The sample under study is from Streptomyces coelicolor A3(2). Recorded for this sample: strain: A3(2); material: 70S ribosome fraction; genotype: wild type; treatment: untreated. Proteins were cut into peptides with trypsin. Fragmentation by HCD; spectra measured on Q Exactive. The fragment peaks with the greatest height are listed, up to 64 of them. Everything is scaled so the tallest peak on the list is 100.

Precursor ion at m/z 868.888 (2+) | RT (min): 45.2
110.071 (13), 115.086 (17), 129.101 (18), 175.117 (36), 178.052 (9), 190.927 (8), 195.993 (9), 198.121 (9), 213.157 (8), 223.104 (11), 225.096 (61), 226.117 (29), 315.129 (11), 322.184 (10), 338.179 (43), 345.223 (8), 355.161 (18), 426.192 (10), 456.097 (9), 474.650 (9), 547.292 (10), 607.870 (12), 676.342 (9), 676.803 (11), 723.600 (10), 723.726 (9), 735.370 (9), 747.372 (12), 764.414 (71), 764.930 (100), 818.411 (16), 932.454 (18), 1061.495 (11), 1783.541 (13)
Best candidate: SYPQEAENAAEMAVAR
Probability correct: 90%
PTMs: none; Formula: C72H113N21O27S; Theoretical neutral mass: 1735.7835 Da; Matched intensity: 20%; Bond coverage: 8 of 15; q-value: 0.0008; Protein: Secreted solute-binding protein (SCO3667, Q9KYQ3); Location: 288-303; Taxon: Streptomyces coelicolor; Neutral mass: 1735.761 Da; Order not shown by the fragments: S1-A6, M12-A13, V14-A15
Peaks accounted for: 175.12 (y1) | 223.10 (a2) | 345.22 (y3) | 547.29 (y5) | 676.34 (y6) | 747.37 (y7) | 818.41 (y8) | 932.45 (y9) | 1061.50 (y10)